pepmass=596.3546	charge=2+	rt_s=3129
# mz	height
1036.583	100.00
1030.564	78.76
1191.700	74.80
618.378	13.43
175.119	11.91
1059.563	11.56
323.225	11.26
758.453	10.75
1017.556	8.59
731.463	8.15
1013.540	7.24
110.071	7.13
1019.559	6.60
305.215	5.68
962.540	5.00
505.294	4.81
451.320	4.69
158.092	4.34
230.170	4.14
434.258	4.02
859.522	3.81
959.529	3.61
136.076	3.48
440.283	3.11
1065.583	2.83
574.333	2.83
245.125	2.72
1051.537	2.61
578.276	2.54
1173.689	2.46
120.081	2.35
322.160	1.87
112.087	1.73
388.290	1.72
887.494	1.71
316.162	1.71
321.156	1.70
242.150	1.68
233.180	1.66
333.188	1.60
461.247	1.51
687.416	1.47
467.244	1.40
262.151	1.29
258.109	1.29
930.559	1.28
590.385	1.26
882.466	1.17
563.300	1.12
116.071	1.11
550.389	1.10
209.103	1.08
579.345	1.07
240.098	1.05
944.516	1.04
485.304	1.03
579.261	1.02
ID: (tmtpro)-EALLQASR - secure, 99%
Mods: a TMTpro tag on the N-terminus; Molecular formula: C45[13C]7H91N13[15N]2O16; Precursor error: +0.2 ppm; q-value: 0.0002; Species: Rattus norvegicus; Residues whose order the peaks leave open: none
Interpreted peaks: 175.12 (y1); 262.15 (y2); 333.19 (y3); 461.25 (y4); 574.33 (y5); 687.42 (y6); 758.45 (y7); 434.26 (b1); 505.29 (b2); 618.38 (b3); 731.46 (b4); 859.52 (b5); 930.56 (b6); 158.09 (y1-NH3); 245.13 (y2-NH3); 316.16 (y3-NH3); 590.39 (a3); 1191.70 (prec); 112.09 (immonium R-NH3); 305.22 (tag ion)

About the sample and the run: The sample is from Rattus norvegicus. Experimental condition: material: hippocampus; time: young adult (8 weeks old at start); tmt mix: ethanol gavage and water gavage rats; fraction: 1. The digestion used trypsin. The data come from Q Exactive HF.